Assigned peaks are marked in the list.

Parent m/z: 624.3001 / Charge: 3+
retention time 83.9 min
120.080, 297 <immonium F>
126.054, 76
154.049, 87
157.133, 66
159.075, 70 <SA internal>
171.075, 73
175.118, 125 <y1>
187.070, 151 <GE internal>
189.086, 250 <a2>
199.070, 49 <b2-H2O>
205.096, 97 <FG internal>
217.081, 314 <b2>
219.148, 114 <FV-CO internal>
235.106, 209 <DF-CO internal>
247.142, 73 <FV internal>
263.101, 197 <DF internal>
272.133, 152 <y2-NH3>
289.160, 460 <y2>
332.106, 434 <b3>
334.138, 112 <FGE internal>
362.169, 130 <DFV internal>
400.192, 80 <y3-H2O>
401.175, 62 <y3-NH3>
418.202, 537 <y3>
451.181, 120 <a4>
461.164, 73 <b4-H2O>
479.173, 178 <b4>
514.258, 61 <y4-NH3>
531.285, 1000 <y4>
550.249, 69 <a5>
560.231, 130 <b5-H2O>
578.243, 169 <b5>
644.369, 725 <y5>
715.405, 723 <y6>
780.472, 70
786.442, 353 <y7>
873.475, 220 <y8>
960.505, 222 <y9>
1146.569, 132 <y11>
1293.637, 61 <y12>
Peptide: SEDFVFGESSAALLENR
Assignment confidence: 99%
Formula: C81H123N21O30; Source protein: Dolichyl-diphosphooligosaccharide--protein glycosyltransferase subunit WBP1 (WBP1, P33767); Protein positions: 169-185; Measured neutral mass: 1869.878 Da; Residues whose order the peaks leave open: S1-E2, G7-E8

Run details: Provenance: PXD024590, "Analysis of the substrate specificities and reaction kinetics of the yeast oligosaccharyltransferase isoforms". organism=Saccharomyces cerevisiae. Experimental condition: strain: BY4742 derivative; material: purified oligosaccharyltransferase complex; genotype: OST3 complex only (ost6 deletion, OST3 overexpression, OST4-1D4 tag); extract: tryptic peptides, EndoH deglycosylated. Digest: trypsin. Run on Q Exactive, fragmented with HCD.